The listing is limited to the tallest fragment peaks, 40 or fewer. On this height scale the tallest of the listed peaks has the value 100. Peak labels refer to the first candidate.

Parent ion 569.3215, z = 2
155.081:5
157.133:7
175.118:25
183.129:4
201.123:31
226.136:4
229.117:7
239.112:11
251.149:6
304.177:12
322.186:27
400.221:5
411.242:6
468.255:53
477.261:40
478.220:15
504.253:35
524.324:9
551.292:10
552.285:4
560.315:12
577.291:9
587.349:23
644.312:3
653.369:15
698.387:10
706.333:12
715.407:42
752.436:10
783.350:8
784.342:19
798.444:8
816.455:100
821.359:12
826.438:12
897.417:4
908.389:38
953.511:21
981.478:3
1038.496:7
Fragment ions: a2 157.133; y1 175.118; int(HT) 239.112; int(LH) 251.149; b3-H2O 304.177; b3 322.186; y3-NH3 400.221; y8-H2O++ 468.255; y8++ 477.261; b5 551.292; precursor-H2O++ 560.315; y5 587.349; y6-NH3 698.387; y6 715.407; y7-H2O 798.444; y7 816.455; y8 953.511
First choice: ALHTQGILER, probability 0.99
Monoisotopic mass: 1136.6302 Da
Precursor error: -1.5 ppm
Bond coverage: 5 of 9
Precursor neutral mass: 1136.628 Da
Residues whose order the peaks leave open: A1-L2, G6-E9
Probably co-isolated: DLSDEVSTDR (2+, m/z 568.76): b2 229.117; y5 577.291; y6 706.333; y7 821.359; y8 908.389

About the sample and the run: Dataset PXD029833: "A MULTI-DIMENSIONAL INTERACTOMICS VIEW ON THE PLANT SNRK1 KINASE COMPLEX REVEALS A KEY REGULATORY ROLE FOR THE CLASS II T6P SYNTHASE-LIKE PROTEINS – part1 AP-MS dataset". The sample was prepared from Arabidopsis thaliana. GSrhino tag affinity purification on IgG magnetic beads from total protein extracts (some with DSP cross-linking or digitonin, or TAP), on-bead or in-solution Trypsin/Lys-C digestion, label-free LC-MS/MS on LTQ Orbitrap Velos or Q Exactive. Proteolytic enzyme: trypsin.